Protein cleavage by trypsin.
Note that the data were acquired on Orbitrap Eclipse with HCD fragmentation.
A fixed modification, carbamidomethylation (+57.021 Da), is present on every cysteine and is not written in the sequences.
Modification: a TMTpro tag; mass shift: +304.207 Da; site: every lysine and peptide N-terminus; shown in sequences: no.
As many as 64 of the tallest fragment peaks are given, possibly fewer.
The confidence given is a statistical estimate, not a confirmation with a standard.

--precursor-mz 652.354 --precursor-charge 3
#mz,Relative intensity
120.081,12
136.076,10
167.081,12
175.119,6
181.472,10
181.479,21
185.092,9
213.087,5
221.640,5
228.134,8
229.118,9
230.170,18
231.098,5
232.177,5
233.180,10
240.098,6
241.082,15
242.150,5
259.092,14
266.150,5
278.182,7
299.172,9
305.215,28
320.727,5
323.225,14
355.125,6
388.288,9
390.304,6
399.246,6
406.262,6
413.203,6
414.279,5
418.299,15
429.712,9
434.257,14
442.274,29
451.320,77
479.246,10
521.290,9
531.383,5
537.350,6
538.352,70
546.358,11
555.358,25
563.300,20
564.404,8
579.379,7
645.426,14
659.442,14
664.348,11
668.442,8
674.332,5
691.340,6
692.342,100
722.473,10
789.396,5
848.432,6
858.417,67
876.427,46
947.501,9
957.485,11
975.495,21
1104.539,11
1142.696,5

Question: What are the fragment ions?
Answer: y1 = 451.320; y2 = 538.352; y4 = 722.473; b1 = 434.257; b2 = 563.300; b3 = 692.342; b4 = 789.396; b5 = 876.427; b6 = 975.495; b7 = 1104.539; b3-H2O = 674.332; b5-H2O = 858.417; b6-H2O = 957.485; a1 = 406.262; a3 = 664.348; a5 = 848.432; a6 = 947.501; int PS-H2O = 167.081; int PS = 185.092; int VE = 229.118; int EE-CO = 231.098; int EE-H2O = 241.082; int EE = 259.092; int EPSV = 413.203; tag ion = 305.215

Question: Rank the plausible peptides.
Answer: EEEPSVEEALSK (prob. 0.99)